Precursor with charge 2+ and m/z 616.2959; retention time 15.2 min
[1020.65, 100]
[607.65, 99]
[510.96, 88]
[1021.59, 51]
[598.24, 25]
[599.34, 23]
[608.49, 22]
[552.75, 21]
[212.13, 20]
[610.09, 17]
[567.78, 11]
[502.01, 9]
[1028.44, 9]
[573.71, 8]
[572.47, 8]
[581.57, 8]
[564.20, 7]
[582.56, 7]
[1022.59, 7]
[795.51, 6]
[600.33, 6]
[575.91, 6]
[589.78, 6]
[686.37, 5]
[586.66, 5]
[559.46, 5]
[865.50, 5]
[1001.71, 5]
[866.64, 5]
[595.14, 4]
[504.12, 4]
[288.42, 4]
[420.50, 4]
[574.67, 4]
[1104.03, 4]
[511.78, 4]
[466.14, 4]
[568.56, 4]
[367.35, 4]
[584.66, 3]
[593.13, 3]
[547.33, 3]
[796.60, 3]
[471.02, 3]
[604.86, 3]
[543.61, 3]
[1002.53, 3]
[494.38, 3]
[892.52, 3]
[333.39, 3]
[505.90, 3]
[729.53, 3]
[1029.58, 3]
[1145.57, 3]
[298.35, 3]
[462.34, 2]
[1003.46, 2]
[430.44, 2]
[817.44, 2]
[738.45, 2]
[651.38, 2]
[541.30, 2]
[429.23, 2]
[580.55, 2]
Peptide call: PNPQGSFHYGK
Match confidence: 99%
Mods: none | Formula: C56H78N16O16 | Theoretical neutral mass: 1230.5782 Da
Assigned peaks: 1020.65 [y9]; 607.65 [precursor-H2O²⁺]; 510.96 [y9²⁺]; 1021.59 [y9 isotope]; 212.13 [b2]; 567.78 [y10²⁺]; 502.01 [y9-H2O²⁺]; 1028.44 [b9]; 581.57 [b6]; 795.51 [y7]; 865.50 [b8]; 367.35 [y3]; 796.60 [y7 isotope]; 494.38 [b5]; 1029.58 [b9 isotope]; 738.45 [y6]; 651.38 [y5]

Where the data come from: Sample details: organism: Glycine max. The protein sample was treated with trypsin for digestion. Data were collected on LTQ Orbitrap. Fragment masses are of low resolution, good to about 0.5 m/z.